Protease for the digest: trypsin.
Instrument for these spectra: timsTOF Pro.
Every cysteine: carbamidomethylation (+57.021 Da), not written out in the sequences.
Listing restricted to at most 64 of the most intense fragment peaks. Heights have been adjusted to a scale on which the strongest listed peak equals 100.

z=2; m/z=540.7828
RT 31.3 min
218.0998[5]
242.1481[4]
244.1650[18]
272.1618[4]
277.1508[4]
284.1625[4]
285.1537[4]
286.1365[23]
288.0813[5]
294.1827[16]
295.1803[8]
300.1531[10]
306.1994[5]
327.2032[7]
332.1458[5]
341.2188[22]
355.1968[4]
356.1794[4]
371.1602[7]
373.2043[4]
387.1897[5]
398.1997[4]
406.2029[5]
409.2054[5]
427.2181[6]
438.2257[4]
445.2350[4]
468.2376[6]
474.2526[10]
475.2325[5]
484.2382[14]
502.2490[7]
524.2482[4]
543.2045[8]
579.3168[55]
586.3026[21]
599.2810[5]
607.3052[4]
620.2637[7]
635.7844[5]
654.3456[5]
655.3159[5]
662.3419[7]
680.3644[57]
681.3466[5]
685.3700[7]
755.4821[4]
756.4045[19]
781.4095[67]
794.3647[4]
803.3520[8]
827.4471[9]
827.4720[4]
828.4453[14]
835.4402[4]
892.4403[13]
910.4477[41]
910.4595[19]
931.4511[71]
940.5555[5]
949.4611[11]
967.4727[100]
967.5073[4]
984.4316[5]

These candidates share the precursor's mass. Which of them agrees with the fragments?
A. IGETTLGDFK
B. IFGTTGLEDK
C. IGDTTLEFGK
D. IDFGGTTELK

Pick A, IGETTLGDFK.

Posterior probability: 99%
Identified fragments:
m/z 272.1618: a3
m/z 277.1508: y2-NH3
m/z 286.1365: internal-LGD
m/z 294.1827: y2
m/z 300.1531: b3
m/z 332.1458: internal-ETT
m/z 373.2043: internal-TTLG
m/z 387.1897: internal-TLGD
m/z 409.2054: y3
m/z 474.2526: a5
m/z 475.2325: y9-H2O++
m/z 484.2382: y9++
m/z 502.2490: b5
m/z 579.3168: y5
m/z 654.3456: b7-H2O
m/z 662.3419: y6-H2O
m/z 680.3644: y6
m/z 781.4095: y7
m/z 892.4403: y8-H2O
m/z 910.4477: y8
m/z 949.4611: y9-H2O
m/z 967.4727: y9